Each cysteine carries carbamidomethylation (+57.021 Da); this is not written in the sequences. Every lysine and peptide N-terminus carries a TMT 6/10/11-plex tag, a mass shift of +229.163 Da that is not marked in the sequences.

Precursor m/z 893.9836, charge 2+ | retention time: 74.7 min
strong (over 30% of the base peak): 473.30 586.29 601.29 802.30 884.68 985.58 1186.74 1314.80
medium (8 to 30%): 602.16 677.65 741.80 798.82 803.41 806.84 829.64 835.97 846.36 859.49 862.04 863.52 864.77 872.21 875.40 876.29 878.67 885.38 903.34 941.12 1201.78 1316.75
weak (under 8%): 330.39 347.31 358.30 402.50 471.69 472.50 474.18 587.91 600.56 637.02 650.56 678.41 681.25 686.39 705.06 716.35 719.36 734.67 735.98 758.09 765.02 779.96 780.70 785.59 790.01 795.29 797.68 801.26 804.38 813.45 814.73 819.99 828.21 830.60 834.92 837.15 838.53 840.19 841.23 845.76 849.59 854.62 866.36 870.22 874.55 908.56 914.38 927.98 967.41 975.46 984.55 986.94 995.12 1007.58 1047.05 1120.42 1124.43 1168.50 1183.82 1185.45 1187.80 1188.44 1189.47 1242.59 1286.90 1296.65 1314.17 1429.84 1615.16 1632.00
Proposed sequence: QLDTDTPADGAPK
Match confidence: firm, 99%
Calculated monoisotopic mass: 1785.9514 Da
Error: +0.7 ppm
Share of listed intensity explained: 54%
Cleavages seen: 8 of 12
From protein: Dynein heavy chain 17 (PAPYR_7802, A0ABQ8UEL3)
Observed mass: 1785.953 Da
Peaks accounted for: 473.30 (y2); 474.18 (y2 isotope); 586.29 (b3); 601.29 (y4); 602.16 (y4 isotope); 716.35 (y5); 802.30 (b5); 803.41 (b5 isotope); 875.40 (a6); 903.34 (b6); 985.58 (y8); 1168.50 (b9-H2O); 1186.74 (b9); 1187.80 (b9 isotope); 1201.78 (y10); 1296.65 (b11-H2O); 1314.80 (b11); 1316.75 (y11); 1429.84 (y12)

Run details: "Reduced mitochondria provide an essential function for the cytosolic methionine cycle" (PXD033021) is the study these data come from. Sample: Paratrimastix pyriformis. Protease for the digest: trypsin. The instrument was Orbitrap Fusion, and the fragmentation method was CID. The fragment scans are low resolution (about ±0.5 m/z).